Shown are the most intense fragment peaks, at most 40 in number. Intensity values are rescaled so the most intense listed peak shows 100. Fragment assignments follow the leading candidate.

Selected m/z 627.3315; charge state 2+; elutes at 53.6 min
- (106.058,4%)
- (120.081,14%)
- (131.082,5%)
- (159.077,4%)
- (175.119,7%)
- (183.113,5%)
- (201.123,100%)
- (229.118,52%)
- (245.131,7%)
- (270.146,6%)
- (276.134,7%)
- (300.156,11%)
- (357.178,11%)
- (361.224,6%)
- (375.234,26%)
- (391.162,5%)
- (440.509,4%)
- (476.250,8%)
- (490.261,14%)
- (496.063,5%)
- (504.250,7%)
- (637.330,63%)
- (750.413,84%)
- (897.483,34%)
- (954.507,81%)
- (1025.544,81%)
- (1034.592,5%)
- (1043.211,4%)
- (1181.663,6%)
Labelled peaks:
m/z 175.119: y1
m/z 375.234: y3
m/z 490.261: y4
m/z 637.330: y5
m/z 750.413: y6
m/z 897.483: y7
m/z 954.507: y8
m/z 1025.544: y9
m/z 229.118: b2
m/z 300.156: b3
m/z 357.178: b4
m/z 504.250: b5
m/z 201.123: a2
m/z 476.250: a5
m/z 276.134: internal AGF
m/z 120.081: imm. F
Hits:
- DLAGFLFDSLR [99%]
Formula: C58H88N14O17
Bonds covered: 8 of 10
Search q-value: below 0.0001
From protein: Beta-lactamase domain protein (Celly_2208, F0RFQ4)
Position in protein: 156-166
Organism: Cellulophaga lytica
Observed mass: 1252.648 Da

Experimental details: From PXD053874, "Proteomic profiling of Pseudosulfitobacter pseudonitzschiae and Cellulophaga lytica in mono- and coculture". Species in the dataset: Cellulophaga lytica and Pseudosulfitobacter pseudonitzschiae. Digestion: trypsin. The peptide ions were fragmented by HCD; the mass spectrometer was Orbitrap Exploris 480.